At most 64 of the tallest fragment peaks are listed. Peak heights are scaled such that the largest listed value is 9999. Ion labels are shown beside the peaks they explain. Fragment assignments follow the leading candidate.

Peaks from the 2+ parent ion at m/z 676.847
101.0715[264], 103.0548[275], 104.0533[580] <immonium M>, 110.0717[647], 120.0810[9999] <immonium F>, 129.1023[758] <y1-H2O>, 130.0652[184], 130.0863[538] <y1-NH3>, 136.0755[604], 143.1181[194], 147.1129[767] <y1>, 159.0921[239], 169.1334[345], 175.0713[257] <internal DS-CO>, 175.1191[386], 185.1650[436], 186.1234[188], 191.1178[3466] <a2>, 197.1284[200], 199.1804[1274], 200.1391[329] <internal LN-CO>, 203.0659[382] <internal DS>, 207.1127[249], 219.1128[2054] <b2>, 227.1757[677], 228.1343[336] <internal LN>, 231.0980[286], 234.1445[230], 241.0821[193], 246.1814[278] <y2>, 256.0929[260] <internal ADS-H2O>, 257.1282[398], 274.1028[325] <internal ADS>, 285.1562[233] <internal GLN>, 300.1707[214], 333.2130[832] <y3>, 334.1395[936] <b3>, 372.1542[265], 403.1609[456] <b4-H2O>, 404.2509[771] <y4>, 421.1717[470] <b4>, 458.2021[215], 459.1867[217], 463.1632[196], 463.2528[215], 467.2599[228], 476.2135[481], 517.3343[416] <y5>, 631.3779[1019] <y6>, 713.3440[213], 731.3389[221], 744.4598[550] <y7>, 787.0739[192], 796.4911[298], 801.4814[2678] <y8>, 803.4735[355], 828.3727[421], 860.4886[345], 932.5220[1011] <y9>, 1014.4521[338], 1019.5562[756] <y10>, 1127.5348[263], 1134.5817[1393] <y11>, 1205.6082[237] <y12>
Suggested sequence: FADSMGLNLASVK
Reliability: very high, 99%
Matched intensity: 73%
Backbone bonds with an ion: 12 of 12
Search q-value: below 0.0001
Source protein: Protein phosphatase 1 regulatory subunit 3G (ppp1r3g, A0A8P4FXZ4)
Taxon: Dicentrarchus labrax
Neutral mass: 1351.679 Da
Order not shown by the fragments: none

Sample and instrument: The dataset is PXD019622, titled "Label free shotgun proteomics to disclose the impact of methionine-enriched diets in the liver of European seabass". Origin (species): Dicentrarchus labrax. Sample details: material: liver; time: 85 days of feeding. Digestion enzyme: trypsin. The spectra were recorded on Q Exactive.